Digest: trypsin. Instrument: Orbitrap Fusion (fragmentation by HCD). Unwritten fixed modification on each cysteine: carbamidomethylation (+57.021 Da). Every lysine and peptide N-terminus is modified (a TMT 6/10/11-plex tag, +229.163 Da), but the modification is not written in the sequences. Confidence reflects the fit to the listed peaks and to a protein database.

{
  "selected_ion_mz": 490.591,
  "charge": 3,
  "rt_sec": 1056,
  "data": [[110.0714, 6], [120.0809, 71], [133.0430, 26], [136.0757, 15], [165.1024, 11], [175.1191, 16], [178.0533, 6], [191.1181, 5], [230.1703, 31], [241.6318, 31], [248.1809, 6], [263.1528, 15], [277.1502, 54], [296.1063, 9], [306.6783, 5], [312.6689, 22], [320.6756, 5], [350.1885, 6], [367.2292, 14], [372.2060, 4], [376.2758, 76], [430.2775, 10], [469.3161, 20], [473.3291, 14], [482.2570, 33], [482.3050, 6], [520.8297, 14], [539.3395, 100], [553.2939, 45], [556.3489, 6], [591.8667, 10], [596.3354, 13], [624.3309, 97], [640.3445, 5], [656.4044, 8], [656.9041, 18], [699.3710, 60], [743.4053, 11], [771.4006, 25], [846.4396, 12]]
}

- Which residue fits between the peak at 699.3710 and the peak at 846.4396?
  The residue mass of phenylalanine (F) is 147.0684, which matches the gap of 147.0686.

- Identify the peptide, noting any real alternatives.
  HN(deam)AAFCYK, 99%

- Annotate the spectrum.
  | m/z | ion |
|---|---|
| 110.07 | immonium H |
| 120.08 | immonium F |
| 133.04 | immonium C(cam) |
| 136.08 | immonium Y |
| 230.17 | tag ion |
| 241.63 | b2^2 |
| 277.15 | b3^2 |
| 312.67 | b4^2 |
| 350.19 | y3^2 |
| 367.23 | b1 |
| 376.28 | y1 |
| 482.26 | b2 |
| 539.34 | y2 |
| 553.29 | b3 |
| 596.34 | a4 |
| 624.33 | b4 |
| 699.37 | y3 |
| 743.41 | a5 |
| 771.40 | b5 |
| 846.44 | y4 |

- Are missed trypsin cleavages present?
  The peptide contains none.

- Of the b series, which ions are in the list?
  b1, b2, b3, b4 and b5.

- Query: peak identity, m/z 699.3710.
  m/z 699.3710 is labelled y3, which refers to the last 3 residues (CYK), charge 1+.

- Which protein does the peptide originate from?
  Sorbitol dehydrogenase (SORD, Q00796), residues 135 to 142.